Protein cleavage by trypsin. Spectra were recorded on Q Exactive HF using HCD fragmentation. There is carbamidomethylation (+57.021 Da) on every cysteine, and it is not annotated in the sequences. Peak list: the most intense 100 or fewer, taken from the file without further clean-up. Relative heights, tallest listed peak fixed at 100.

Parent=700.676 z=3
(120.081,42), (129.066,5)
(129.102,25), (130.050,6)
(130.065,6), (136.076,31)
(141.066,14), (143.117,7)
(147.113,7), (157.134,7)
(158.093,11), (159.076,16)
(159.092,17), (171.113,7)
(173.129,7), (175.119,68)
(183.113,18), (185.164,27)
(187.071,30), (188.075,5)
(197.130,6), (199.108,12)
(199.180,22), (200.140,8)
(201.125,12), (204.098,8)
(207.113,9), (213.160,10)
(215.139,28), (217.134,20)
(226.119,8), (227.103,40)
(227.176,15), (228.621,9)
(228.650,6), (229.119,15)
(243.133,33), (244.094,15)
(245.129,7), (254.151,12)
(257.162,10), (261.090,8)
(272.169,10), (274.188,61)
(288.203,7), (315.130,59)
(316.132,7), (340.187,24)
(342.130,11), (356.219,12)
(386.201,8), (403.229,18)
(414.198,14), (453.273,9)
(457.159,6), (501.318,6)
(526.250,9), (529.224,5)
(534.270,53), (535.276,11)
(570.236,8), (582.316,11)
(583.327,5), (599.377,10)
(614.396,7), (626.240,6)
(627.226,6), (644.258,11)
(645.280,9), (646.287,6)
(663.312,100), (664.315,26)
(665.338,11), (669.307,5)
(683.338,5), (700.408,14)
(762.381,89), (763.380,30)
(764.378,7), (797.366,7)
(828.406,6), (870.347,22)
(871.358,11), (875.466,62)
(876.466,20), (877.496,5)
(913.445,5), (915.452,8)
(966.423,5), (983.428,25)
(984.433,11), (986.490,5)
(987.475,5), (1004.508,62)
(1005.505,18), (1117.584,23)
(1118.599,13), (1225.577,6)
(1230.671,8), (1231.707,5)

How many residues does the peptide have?
18 residues.

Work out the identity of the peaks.
158.093 y(1)-NH3 | 159.076 a(2) | 175.119 y(1) | 185.164 int. LV-CO | 187.071 b(2) | 188.075 b(2) 13C | 199.108 int. PE-CO | 199.180 int. LL-CO | 201.125 int. VE-CO | 213.160 int. LV | 215.139 int. EL-CO | 227.103 int. PE | 227.176 int. LL | 229.119 int. VE | 243.133 int. EL | 244.094 int. DQ | 257.162 y(2)-NH3 | 261.090 int. EM | 274.188 y(2) | 315.130 b(3) | 316.132 b(3) 13C | 340.187 int. PEL | 342.130 int. DPE | 356.219 int. ELL | 386.201 y(3)-NH3 | 403.229 y(3) | 414.198 b(4) | 453.273 int. PELL | 457.159 int. DDPE | 529.224 b(5) | 534.270 y(4) | 535.276 y(4) 13C | 582.316 int. PELLE | 626.240 b(6)-H2O | 627.226 b(6)-NH3 | 644.258 b(6) | 663.312 y(5) | 664.315 y(5) 13C | 762.381 y(6) | 763.380 y(6) 13C | 764.378 y(6) 13C2 | 870.347 b(8) | 871.358 b(8) 13C | 875.466 y(7) | 876.466 y(7) 13C | 983.428 b(9) | 984.433 b(9) 13C | 986.490 y(8)-H2O | 987.475 y(8)-NH3 | 1004.508 y(8) | 1005.505 y(8) 13C | 1117.584 y(9) | 1230.671 y(10)

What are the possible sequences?
ADQVDDPELLELVEMEVR
Reliability: 0.99